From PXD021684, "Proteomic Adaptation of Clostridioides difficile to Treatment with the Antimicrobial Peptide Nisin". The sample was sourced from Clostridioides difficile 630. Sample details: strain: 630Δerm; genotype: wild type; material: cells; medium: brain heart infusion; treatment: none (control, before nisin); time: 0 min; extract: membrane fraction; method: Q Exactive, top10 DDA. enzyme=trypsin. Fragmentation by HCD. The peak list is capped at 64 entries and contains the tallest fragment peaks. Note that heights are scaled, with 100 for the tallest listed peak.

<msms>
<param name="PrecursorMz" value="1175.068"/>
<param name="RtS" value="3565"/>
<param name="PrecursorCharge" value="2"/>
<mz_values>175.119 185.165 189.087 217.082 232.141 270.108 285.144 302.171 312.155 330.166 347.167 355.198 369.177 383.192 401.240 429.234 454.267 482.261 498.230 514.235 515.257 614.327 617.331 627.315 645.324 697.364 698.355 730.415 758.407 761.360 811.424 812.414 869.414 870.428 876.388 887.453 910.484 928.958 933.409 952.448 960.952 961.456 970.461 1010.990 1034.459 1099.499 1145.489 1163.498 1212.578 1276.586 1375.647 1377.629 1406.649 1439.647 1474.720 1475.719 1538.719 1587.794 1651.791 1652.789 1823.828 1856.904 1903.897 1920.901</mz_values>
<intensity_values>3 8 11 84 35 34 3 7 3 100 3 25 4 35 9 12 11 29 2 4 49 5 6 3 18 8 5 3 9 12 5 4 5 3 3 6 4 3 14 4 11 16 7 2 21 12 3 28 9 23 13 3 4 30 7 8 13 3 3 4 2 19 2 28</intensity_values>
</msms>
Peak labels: {"175.119": "y1+", "189.087": "a2+", "217.082": "b2+", "232.141": "y2+", "270.108": "internal PGD", "302.171": "a3+", "312.155": "b3-H2O+", "330.166": "b3+", "347.167": "y3+", "369.177": "internal VPGD", "383.192": "internal PGDI", "401.240": "a4+", "429.234": "b4+", "482.261": "internal PGDIV", "498.230": "y5-NH3+", "515.257": "y5+", "614.327": "y6+", "645.324": "internal PGDIVY", "697.364": "y7-CH4SO+", "761.360": "y7+", "811.424": "b8+", "869.414": "y9-CH4SO+", "876.388": "y8+", "910.484": "b9+", "928.958": "y18-CH4SO++", "933.409": "y9+", "952.448": "y18-NH3++", "960.952": "y18++", "961.456": "y18++ iso1", "970.461": "y10-CH4SO+", "1034.459": "y10+", "1099.499": "y11-CH4SO+", "1145.489": "y11-H2O+", "1163.498": "y11+", "1212.578": "y12-CH4SO+", "1276.586": "y12+", "1375.647": "y13-CH4SO+", "1439.647": "y13+", "1474.720": "y14-CH4SO+", "1475.719": "y14-CH4SO+ iso1", "1538.719": "y14+", "1587.794": "y15-CH4SO+", "1651.791": "y15+", "1652.789": "y15+ iso1", "1856.904": "y18-CH4SO+", "1920.901": "y18+"}
ID: SELVPGDIVYIETGDM[Oxidation]VPADGR
ID confidence: 0.99
Chemical formula: C101H161N25O37S; Share of listed intensity explained: 88%; Backbone bonds with an ion: 17 of 21; From protein: P-type Ca(2+) transporter (CD630_16370, Q186J2); Position in protein: 137-158; Protein's organism: Clostridioides difficile; Observed mass: 2348.121 Da; Stretches of unproven order: S1-E2, P5-D7, P18-A19